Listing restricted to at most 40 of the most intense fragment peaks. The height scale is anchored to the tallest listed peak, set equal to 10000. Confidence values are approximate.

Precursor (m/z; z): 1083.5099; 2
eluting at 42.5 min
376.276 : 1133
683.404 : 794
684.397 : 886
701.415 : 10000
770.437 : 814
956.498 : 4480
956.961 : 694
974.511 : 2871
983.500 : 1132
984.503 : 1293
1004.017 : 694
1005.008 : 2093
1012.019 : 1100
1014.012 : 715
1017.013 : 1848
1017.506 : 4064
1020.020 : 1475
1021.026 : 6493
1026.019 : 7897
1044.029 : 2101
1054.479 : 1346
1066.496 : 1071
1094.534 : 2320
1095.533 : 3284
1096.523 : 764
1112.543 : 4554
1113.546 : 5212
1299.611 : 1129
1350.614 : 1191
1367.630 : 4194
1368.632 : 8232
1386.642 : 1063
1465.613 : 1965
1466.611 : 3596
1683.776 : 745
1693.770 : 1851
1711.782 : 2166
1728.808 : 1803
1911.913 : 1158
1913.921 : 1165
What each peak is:
m/z 376.276: y1
m/z 983.500: y6
m/z 1112.543: y7
m/z 1465.613: y10
m/z 701.415: b4
m/z 1054.479: b7
m/z 1094.534: y7-H2O
m/z 1367.630: y10-H3PO4
m/z 683.404: b4-H2O
m/z 770.437: b5-H3PO4
m/z 956.498: b7-H3PO4
m/z 984.503: y6 isotope
m/z 1113.546: y7 isotope
ID: (tmt)-RISDS(ph)ADEYNNSEK(tmt)
Estimated confidence: 90%
Lower-ranked matches: n/a
Modifications: a TMT 6/10/11-plex tag on the N-terminus, phosphorylation on S5 and a TMT 6/10/11-plex tag on K14
Theoretical neutral mass: 2165.0044 Da
Precursor error: +0.4 ppm
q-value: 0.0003
Protein's organism: Plasmodium falciparum
Observed mass: 2165.005 Da
Order taken from the database: R1-D4, S5-D7, Y9-E13

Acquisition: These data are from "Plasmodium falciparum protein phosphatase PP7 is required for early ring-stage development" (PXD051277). Species: Plasmodium falciparum 3D7. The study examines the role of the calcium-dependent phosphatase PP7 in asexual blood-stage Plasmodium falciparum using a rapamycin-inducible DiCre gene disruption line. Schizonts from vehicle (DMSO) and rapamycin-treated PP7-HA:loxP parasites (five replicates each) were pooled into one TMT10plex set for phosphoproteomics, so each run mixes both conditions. Recorded for this sample: strain: 3D7 DiCre PP7-HA:loxP; material: schizonts (saponin-lysed parasite pellet); medium: RPMI 1640 with Albumax II in human erythrocytes; extract: SMOAC phosphopeptide enrichment, basic reversed-phase fractionation; tmt channels: vehicle (DMSO) vs rapamycin-induced PP7 disruption, 5 each; fraction: fraction 4. Enzyme: trypsin. Acquisition: CID on Orbitrap Eclipse.